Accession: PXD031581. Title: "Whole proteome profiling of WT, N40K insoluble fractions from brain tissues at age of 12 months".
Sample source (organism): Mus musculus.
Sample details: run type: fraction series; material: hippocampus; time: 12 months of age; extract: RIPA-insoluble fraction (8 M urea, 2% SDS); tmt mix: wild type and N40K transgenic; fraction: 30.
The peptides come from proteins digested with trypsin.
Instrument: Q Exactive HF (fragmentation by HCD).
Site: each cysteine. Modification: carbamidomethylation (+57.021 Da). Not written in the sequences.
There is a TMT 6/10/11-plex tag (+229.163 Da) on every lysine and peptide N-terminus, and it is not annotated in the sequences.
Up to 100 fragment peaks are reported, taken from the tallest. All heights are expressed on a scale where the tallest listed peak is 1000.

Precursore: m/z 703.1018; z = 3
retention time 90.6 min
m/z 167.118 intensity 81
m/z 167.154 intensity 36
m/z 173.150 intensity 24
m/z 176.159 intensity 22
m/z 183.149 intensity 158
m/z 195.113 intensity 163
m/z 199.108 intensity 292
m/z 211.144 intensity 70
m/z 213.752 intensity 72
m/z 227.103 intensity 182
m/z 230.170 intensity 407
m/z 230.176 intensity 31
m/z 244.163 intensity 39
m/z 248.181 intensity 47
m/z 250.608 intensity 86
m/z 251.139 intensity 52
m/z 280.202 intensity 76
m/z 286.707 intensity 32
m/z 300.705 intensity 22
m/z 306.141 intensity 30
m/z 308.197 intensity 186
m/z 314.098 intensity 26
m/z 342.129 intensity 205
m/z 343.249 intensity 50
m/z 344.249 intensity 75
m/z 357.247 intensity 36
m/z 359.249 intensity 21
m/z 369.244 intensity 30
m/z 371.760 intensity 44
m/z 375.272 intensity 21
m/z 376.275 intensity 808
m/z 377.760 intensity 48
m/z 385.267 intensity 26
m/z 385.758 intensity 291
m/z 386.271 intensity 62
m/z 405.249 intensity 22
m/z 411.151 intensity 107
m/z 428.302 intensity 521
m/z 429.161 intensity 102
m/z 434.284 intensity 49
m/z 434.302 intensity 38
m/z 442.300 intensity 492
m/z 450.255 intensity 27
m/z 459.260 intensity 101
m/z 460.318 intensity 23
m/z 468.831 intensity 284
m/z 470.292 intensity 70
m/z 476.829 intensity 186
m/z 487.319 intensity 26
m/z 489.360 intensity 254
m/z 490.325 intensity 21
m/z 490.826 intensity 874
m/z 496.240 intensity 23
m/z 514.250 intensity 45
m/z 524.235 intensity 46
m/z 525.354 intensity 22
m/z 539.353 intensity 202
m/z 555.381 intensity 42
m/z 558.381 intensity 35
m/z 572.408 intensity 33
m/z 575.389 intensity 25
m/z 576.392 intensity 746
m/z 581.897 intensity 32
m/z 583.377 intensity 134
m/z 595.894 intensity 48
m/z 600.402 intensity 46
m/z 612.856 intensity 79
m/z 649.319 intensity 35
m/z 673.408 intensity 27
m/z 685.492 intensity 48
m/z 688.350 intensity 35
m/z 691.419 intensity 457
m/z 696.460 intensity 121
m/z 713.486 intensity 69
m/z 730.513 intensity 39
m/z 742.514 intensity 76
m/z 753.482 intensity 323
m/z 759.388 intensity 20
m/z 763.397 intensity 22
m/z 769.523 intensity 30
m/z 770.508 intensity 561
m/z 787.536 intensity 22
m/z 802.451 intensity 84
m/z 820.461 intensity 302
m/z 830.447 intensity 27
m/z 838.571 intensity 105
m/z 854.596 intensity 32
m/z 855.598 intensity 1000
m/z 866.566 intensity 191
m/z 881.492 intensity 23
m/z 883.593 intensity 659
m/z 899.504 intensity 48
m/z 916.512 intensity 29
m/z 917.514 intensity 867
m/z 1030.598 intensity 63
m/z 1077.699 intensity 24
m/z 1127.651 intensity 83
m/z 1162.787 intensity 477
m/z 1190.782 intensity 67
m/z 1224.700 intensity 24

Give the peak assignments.
y(1) +K at 376.275; y(2) +I at 489.360; y(3) +S at 576.392; y(4) +D at 691.419; y(5) +E at 820.461; y(6) +P at 917.514; y(6)^2 at 459.260; y(7) +L at 1030.598; y(8) +P at 1127.651; y(9) +P at 1224.700; y(9)^2 at 612.856; b(1) +R at 386.271; b(2) +T at 487.319; b(2)^2 at 244.163; b(3) +L at 600.402; b(3)^2 at 300.705; b(4) +L at 713.486; b(4)^2 at 357.247; b(5) +G at 770.508; b(5)^2 at 385.758; b(6) +L at 883.593; b(6)^2 at 442.300; b(7)^2 +P at 490.826; b(8) +P at 1077.699; b(8)^2 at 539.353; b(9) +L at 1190.782; b(9)^2 at 595.894; y(1)-17 at 359.249; y(3)-18 at 558.381; y(4)-18 at 673.408; y(5)-18 at 802.451; y(6)-18 at 899.504; y(6)-18^2 at 450.255; b(2)-17 at 470.292; b(3)-17 at 583.377; b(4)-17 at 696.460; b(5)-17 at 753.482; b(6)-17 at 866.566; a(3) at 572.408; a(4) at 685.492; a(5) at 742.514; a(6) at 855.598; a(9) at 1162.787; PP-28 internal at 167.118; LP-28 internal at 183.149; PP internal at 195.113; PE-28 internal at 199.108; LP internal at 211.144; PE internal at 227.103; LPP internal at 308.197; PED internal at 342.129; PPLP internal at 405.249; PEDS internal at 429.161; PPLPED internal at 649.319; cleaved tag at 230.170

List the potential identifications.
RTLLGLPPLPEDSIK
Estimated confidence: 99%
Runners-up: none close

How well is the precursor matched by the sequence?
The m/z should be 703.1012 in theory, so the error is +0.8 ppm.